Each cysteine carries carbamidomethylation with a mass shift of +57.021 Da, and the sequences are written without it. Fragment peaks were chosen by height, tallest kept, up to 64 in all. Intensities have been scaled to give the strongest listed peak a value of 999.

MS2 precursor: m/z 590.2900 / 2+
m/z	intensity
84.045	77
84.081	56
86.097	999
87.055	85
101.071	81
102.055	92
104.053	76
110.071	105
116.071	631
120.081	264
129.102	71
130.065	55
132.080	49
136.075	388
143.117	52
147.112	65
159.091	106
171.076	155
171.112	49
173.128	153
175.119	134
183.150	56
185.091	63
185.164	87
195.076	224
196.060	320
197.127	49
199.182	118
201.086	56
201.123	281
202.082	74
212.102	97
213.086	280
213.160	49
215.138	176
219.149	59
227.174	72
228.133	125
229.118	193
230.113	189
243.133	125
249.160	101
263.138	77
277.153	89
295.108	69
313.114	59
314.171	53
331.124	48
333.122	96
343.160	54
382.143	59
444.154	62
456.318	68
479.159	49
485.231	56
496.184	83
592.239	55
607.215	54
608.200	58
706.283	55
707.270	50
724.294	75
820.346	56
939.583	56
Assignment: VENSMYIINP
Est. probability: 99%
Mods: none
Calculated monoisotopic mass: 1178.5642 Da
Precursor error: +1.1 ppm
Explained intensity: 59%
From protein: Protein LEG1 homolog (LEG1, Q6P5S2)
Residues: 45-54
Measured neutral mass: 1178.565 Da
Cleavage: one end was not made by the enzyme
Labelled peaks: [(84.045, "imm. E-18"), (86.097, "imm. L/I"), (87.055, "imm. N"), (102.055, "imm. E"), (104.053, "imm. M"), (116.071, "y1"), (136.075, "imm. Y"), (199.182, "internal II-28"), (201.123, "a2"), (202.082, "internal NS"), (212.102, "y2-18"), (213.086, "y2-17"), (227.174, "internal II"), (228.133, "internal IN"), (229.118, "b2"), (230.113, "y2"), (249.160, "internal YI-28"), (277.153, "internal YI"), (295.108, "internal MY"), (313.114, "internal ENS-18"), (331.124, "internal ENS"), (333.122, "internal NSM"), (343.160, "b3"), (382.143, "internal SMY"), (496.184, "internal NSMY"), (706.283, "b6-18"), (707.270, "b6-17"), (724.294, "b6"), (820.346, "b7-17")]

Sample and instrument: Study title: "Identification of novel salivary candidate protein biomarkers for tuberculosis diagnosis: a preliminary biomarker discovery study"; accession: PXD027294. Sampled organism(s): Homo sapiens. Experimental condition: material: saliva. Protein cleavage by trypsin. These are HCD spectra acquired on Q Exactive.